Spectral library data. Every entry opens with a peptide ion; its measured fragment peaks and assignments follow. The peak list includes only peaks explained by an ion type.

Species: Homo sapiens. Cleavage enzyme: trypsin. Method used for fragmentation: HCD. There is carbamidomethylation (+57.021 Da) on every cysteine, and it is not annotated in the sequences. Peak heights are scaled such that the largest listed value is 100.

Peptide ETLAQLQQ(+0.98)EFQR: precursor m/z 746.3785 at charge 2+
<peaks>
120.081[25] (imm. F)
157.133[12] (internal-LA-CO)
175.119[24] (y1)
185.128[6] (internal-LA)
187.144[10] (internal-TL-CO)
197.128[4] (internal-TL-H2O)
200.102[14] (internal-AQ)
203.103[6] (a2)
213.087[31] (b2-H2O)
215.139[10] (internal-TL)
231.097[19] (b2)
242.150[10] (internal-QL)
303.176[10] (y2)
313.186[14] (internal-LAQ)
326.170[52] (b3-H2O)
344.182[18] (b3)
397.207[22] (b4-H2O)
414.231[4] (internal-TLAQ)
415.220[6] (b4)
450.245[22] (y3)
525.263[13] (b5-H2O)
530.265[5] (y8-H2O++)
579.286[21] (y4)
638.351[5] (b6-H2O)
656.367[4] (b6)
690.318[4] (y5-H2O)
708.331[33] (y5)
818.372[12] (y6-H2O)
836.392[80] (y6)
932.459[5] (y7-NH3)
949.472[100] (y7)
1059.508[9] (y8-H2O)
1060.508[41] (y8-NH3)
1077.537[84] (y8)
1148.570[65] (y9)
1261.652[12] (y10)
</peaks>
Estimated confidence: 99%

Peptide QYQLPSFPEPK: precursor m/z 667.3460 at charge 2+
<peaks>
129.102[4] (y1-H2O)
136.076[4] (imm. Y)
147.113[2] (y1)
226.156[7] (y2-H2O)
227.103[3] (internal-PE)
244.166[39] (y2)
264.135[16] (a2)
274.120[13] (b2-H2O)
275.104[11] (b2-NH3)
292.129[16] (b2)
314.151[3] (internal-PSF-H2O)
332.161[2] (internal-PSF)
402.178[15] (b3-H2O)
403.162[66] (b3-NH3)
420.189[21] (b3)
470.263[30] (y4)
512.774[2] (y9-H2O++)
515.262[9] (b4-H2O)
558.256[14] (internal-PSFPE)
617.327[9] (y5)
658.342[17] (p-H2O++)
704.367[7] (y6)
783.401[3] (y7-H2O)
801.416[100] (y7)
914.503[18] (y8)
1025.534[7] (y9-NH3)
1042.557[12] (y9)
1072.518[9] (b9-H2O)
</peaks>
Estimated confidence: 99%